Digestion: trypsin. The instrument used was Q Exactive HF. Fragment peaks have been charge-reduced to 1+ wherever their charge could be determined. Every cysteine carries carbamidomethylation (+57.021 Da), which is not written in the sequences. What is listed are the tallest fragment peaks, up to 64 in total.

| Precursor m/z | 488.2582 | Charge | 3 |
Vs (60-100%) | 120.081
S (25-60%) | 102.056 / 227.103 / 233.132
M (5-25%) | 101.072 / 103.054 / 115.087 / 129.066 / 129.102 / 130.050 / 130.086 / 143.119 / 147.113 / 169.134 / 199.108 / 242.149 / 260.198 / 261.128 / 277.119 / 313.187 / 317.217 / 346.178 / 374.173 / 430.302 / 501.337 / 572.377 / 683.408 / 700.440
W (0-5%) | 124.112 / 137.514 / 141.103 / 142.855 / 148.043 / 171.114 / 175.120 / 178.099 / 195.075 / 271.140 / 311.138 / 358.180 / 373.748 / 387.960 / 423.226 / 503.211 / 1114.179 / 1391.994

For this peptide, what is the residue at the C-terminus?
K, lysine.

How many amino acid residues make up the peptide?
The peptide has 13 residues.

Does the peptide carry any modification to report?
Reportable modification: yes; oxidation on M1.

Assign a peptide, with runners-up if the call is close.
M(ox)LPEFEQAALGLK
Estimated probability: 99%
Runners-up: none found

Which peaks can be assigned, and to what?
120.081 = imm(F); 102.056 = imm(E); 233.132 = a2; 227.103 = int. PE; 147.113 = y1; 374.173 = int. PEF; 572.377 = y6; 317.217 = y3; 261.128 = b2; 129.102 = y1-H2O; 101.072 = imm(Q); 430.302 = y4; 501.337 = y5; 199.108 = int. PE-CO; 130.086 = y1-NH3; 700.440 = y7; 242.149 = int. ALG; 683.408 = y7-NH3; 260.198 = y2; 143.119 = int. LG-CO; 277.119 = int. EF; 313.187 = int. AALG; 423.226 = b4-CH4SO; 271.140 = int. QAA; 358.180 = b3; 171.114 = int. LG; 503.211 = int. PEFE

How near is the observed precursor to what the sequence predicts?
theoretical_mz=488.2585; error=-0.7 ppm.

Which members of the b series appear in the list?
b2 and b3.

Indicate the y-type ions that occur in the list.
y1, y2, y3, y4, y5, y6 and y7.

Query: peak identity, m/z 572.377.
The peak at m/z 572.377 comes from y6, that is, the last 6 residues (AALGLK), charge 1+.